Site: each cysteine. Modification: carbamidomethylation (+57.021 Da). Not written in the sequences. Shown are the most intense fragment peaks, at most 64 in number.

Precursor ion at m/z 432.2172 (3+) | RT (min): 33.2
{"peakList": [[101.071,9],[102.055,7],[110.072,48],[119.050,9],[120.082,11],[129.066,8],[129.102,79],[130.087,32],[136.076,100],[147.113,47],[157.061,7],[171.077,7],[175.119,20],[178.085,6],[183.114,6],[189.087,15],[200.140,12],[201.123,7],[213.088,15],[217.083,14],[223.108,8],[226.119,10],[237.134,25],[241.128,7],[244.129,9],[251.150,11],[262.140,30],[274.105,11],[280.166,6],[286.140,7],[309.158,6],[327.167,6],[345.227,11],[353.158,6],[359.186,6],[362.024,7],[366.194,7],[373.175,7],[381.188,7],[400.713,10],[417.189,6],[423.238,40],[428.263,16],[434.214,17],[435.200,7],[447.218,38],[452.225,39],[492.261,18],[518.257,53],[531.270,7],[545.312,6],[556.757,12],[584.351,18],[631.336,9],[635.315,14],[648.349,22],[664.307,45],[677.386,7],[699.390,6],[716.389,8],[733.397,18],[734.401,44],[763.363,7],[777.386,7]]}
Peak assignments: immonium Q at 101.071; immonium H at 110.072; y1-H2O+ at 129.102; y1-NH3+ at 130.087; y1+ at 147.113; b2+ at 237.134; y2-H2O+ at 244.129; y2+ at 262.140; internal-HGSA at 353.158; y3-NH3+ at 373.175; b4+ at 381.188; b5-H2O+ at 434.214; y4+ at 447.218; b5+ at 452.225; y5+ at 518.257; b6-H2O+ at 531.270; y6+ at 631.336; b7+ at 664.307; b8+ at 777.386
Proposed peptide: VHGSAPDIAGQDK (confidence 99%)
PTMs: none
Error: -1.2 ppm
Share of listed intensity explained: 46%
Bonds covered: 8 of 12
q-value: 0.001
Order not shown by the fragments: V1-H2, G3-S4, P6-D7, G10-Q11

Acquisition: Digest: trypsin. The data were collected using HCD fragmentation.